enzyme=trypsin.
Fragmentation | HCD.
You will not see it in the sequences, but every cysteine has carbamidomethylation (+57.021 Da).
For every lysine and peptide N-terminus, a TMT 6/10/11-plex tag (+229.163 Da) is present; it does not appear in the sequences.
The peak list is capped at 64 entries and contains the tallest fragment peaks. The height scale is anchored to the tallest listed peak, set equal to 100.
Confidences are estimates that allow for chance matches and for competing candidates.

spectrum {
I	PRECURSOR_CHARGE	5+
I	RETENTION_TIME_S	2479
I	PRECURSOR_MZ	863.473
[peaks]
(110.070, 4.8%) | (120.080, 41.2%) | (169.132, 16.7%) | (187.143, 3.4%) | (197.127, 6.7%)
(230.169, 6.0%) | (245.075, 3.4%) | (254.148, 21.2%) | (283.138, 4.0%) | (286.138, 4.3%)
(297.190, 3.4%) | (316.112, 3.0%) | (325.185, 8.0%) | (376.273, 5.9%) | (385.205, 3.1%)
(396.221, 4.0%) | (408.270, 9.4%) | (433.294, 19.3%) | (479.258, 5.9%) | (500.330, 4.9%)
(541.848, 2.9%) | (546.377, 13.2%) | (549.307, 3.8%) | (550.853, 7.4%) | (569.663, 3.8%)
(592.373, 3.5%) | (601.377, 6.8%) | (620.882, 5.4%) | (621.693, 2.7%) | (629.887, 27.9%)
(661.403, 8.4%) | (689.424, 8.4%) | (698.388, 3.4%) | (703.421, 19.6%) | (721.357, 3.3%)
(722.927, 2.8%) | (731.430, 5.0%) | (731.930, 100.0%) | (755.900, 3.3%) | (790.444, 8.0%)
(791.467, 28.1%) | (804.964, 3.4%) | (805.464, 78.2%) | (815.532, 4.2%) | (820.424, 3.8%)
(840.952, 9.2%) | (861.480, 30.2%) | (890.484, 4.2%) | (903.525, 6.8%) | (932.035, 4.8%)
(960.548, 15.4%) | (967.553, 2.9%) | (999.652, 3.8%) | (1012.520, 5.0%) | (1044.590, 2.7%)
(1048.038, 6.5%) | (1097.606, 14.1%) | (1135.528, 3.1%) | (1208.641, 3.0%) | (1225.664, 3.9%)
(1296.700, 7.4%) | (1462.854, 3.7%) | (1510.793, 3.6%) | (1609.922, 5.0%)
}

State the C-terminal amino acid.
K, that is, lysine.

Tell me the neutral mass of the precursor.
Evaluating 5 × (m/z − 1.00728) gives 4312.329 Da.

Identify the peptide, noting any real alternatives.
{"KLDALTTGFGFPVGAATLADEVGIDVAQHVAEDLGK": "99%"}

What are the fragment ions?
110.070 immonium H | 120.080 immonium F | 169.132 int(PV-CO) | 197.127 int(PV) | 230.169 tag ion | 245.075 int(DE) | 254.148 int(PVG) | 286.138 int(EVG) | 316.112 int(ADE) | 325.185 int(PVGA) | 376.273 y(1) | 385.205 int(VGID) | 396.221 int(PVGAA) | 408.270 b(3)(2+) | 433.294 y(2) | 500.330 b(5)(2+) | 541.848 b(6)-H2O(2+) | 546.377 y(3) | 549.307 y(8)(2+) | 550.853 b(6)(2+) | 592.373 b(7)-H2O(2+) | 601.377 b(7)(2+) | 620.882 b(8)-H2O(2+) | 629.887 b(8)(2+) | 661.403 y(4) | 698.388 y(11)(2+) | 703.421 b(9)(2+) | 722.927 b(10)-H2O(2+) | 731.930 b(10)(2+) | 755.900 y(12)(2+) | 790.444 y(5) | 805.464 b(11)(2+) | 815.532 b(3) | 840.952 y(14)(2+) | 861.480 y(6) | 890.484 y(15)(2+) | 903.525 b(13)(2+) | 932.035 b(14)(2+) | 960.548 y(7) | 967.553 b(15)(2+) | 999.652 b(5) | 1012.520 y(17)(2+) | 1044.590 b(17)-H2O(2+) | 1048.038 y(18)(2+) | 1097.606 y(8) | 1208.641 y(9)-NH3 | 1225.664 y(9) | 1296.700 y(10) | 1462.854 b(10) | 1510.793 y(12) | 1609.922 b(11)

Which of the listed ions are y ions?
y1, y2, y3, y4, y5, y6, y7, y8, y9, y10, y11, y12, y14, y15, y17 and y18.

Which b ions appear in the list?
b3, b5, b6, b7, b8, b9, b10, b11, b13, b14 and b15.